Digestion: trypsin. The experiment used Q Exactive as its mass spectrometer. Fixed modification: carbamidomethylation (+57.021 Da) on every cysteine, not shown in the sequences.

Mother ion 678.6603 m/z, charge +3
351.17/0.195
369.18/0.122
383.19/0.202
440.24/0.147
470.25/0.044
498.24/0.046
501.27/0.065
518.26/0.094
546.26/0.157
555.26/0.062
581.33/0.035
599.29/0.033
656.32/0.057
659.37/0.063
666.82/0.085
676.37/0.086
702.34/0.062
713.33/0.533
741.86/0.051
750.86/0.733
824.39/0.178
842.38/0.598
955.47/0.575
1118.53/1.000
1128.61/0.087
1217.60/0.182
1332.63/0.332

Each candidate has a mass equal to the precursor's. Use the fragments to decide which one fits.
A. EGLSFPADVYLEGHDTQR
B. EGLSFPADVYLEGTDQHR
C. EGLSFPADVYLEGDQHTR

B.

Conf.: 99%
Peak labels:
y3: 440.24
y4: 555.26
y5: 656.32
y6: 713.33
y7: 842.38
y8: 955.47
y9: 1118.53
y10: 1217.60
y11: 1332.63
y11++: 666.82
y13++: 750.86
y14++: 824.39
b7: 702.34
y13-H2O++: 741.86
b4-H2O: 369.18
int(PADV): 383.19
int(PADVY): 546.26